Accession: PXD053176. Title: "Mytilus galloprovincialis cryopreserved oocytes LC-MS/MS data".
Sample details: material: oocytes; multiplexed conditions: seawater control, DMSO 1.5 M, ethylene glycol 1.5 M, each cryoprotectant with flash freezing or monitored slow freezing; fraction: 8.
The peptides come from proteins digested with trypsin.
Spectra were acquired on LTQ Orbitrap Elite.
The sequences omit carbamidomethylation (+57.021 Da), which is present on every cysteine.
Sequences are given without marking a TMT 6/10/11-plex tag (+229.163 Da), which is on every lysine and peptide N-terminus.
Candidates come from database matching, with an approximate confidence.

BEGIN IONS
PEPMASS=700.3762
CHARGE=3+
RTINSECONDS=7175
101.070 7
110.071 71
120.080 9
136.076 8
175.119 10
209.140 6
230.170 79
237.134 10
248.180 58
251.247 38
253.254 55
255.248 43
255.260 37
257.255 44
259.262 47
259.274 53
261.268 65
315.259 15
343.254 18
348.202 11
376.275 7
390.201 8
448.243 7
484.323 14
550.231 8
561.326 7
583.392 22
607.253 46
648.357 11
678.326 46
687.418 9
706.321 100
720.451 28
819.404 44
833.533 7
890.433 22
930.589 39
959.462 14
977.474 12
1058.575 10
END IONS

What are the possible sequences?
CCGVLASQPLHVIM[+15.9949]IR [0.99]

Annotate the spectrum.
y1	175.119
b1	390.201
b2	550.231
b3	607.253
b4	706.321
b5	819.404
b7	977.474
y4-CH4SO	484.323
y5-CH4SO	583.392
y6-CH4SO	720.451
y7-CH4SO	833.533
y8-CH4SO	930.589
b7-H2O	959.462
a4	678.326
int. PLH	348.202
immonium Q	101.070
immonium H	110.071
intact tag	230.170

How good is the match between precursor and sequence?
By calculation the m/z is 700.3757, which means an error of +0.7 ppm.